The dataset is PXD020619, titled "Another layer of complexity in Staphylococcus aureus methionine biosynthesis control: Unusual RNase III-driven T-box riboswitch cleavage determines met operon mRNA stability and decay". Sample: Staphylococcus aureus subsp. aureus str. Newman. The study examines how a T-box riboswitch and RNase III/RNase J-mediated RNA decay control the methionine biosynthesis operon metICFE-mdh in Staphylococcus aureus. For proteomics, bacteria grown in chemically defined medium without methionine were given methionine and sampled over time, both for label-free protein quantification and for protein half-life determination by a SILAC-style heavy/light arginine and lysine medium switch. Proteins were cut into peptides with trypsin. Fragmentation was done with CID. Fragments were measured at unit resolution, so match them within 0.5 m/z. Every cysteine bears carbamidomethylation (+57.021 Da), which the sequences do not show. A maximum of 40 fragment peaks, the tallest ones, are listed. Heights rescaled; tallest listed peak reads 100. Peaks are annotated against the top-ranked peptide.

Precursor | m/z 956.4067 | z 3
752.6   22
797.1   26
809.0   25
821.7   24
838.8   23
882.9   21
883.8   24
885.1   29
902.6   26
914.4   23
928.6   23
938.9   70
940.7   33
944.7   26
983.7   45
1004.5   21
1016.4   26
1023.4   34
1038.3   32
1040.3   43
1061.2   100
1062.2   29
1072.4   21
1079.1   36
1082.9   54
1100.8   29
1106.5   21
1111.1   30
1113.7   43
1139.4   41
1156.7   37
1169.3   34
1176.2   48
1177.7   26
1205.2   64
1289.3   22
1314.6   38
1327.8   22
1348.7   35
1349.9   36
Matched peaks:
y7	902.6
y8	1016.4
b11	1348.7
b13^2	797.1
b16^2	983.7
b17^2	1040.3
b19^2	1169.3
y13-H2O^2	809.0
y18-H2O^2	1100.8
b11 iso1	1349.9
First choice: DYQNEGHELFDIMMQNIEEDTCK(+8)
Estimated confidence: 0.35